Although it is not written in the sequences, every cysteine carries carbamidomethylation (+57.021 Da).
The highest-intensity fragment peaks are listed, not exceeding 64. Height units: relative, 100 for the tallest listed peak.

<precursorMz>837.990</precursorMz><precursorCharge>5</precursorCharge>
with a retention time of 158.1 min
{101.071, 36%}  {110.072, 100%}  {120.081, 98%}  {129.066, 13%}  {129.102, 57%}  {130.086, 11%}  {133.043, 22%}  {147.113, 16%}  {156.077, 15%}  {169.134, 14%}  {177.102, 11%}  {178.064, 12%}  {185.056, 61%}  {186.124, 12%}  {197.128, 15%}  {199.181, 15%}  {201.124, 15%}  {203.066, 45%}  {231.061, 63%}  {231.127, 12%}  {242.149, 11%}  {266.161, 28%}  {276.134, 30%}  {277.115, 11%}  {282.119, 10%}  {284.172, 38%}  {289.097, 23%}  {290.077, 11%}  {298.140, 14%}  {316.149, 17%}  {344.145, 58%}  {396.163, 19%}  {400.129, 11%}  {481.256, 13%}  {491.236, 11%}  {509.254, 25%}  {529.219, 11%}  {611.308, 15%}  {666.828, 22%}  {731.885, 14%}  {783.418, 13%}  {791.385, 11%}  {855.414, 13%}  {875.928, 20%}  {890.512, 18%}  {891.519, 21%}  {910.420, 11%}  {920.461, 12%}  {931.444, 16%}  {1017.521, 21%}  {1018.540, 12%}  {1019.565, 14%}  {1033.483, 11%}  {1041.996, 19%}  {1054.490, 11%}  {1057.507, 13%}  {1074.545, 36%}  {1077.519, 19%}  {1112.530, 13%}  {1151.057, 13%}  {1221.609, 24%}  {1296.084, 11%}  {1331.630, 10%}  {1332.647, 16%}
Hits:
  DDILNGSHPVSFDKACEFAGFQCQIQFGPHNEQKHK (strong)
Modifications: only the fixed ones
Molecular formula: C183H269N53O57S2
Calculated mass: 4184.9221 Da
Cleavages seen: 15 of 35
Protein match: Talin-1 (TLN1, Q9Y490)
Residues: 221-256
Precursor neutral mass: 4184.914 Da
Residues the ladder does not order: L4-K14, A15-E17, G20-Q22, C23-Q24, I25-Q26, N31-K34
Fragment assignments:
{101.071, 36%} [imm Q]  {110.072, 100%} [imm H]  {120.081, 98%} [imm F]  {129.066, 13%} [int AG]  {129.102, 57%} [y(1)-H2O]  {130.086, 11%} [y(1)-NH3]  {133.043, 22%} [imm C(cam)]  {147.113, 16%} [y(1)]  {156.077, 15%} [?]  {169.134, 14%} [int PV-CO]  {177.102, 11%} [?]  {178.064, 12%} [?]  {185.056, 61%} [?]  {186.124, 12%} [?]  {197.128, 15%} [int PV]  {199.181, 15%} [?]  {201.124, 15%} [?]  {203.066, 45%} [a(2)]  {231.061, 63%} [b(2)]  {231.127, 12%} [?]  {242.149, 11%} [int QI]  {266.161, 28%} [y(2)-H2O]  {276.134, 30%} [int FQ]  {277.115, 11%} [?]  {282.119, 10%} [int GSH]  {284.172, 38%} [y(2)]  {289.097, 23%} [int QC]  {290.077, 11%} [?]  {298.140, 14%} [?]  {316.149, 17%} [a(3)]  {344.145, 58%} [b(3)]  {396.163, 19%} [int NGSH]  {400.129, 11%} [?]  {481.256, 13%} [?]  {491.236, 11%} [?]  {509.254, 25%} [b(14)+++]  {529.219, 11%} [?]  {611.308, 15%} [y(10)++]  {666.828, 22%} [y(11)-NH3++]  {731.885, 14%} [y(12)++]  {783.418, 13%} [y(6)]  {791.385, 11%} [?]  {855.414, 13%} [?]  {875.928, 20%} [y(14)++]  {890.512, 18%} [?]  {891.519, 21%} [?]  {910.420, 11%} [?]  {920.461, 12%} [y(7)]  {931.444, 16%} [?]  {1017.521, 21%} [y(8)]  {1018.540, 12%} [?]  {1019.565, 14%} [?]  {1033.483, 11%} [y(17)-NH3++]  {1041.996, 19%} [y(17)++]  {1054.490, 11%} [?]  {1057.507, 13%} [y(9)-NH3]  {1074.545, 36%} [y(9)]  {1077.519, 19%} [y(18)++]  {1112.530, 13%} [?]  {1151.057, 13%} [y(19)++]  {1221.609, 24%} [y(10)]  {1296.084, 11%} [?]  {1331.630, 10%} [?]  {1332.647, 16%} [y(11)-NH3]

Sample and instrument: The specimen is from Homo sapiens. Proteins were cut into peptides with trypsin. Peptide fragmentation: HCD.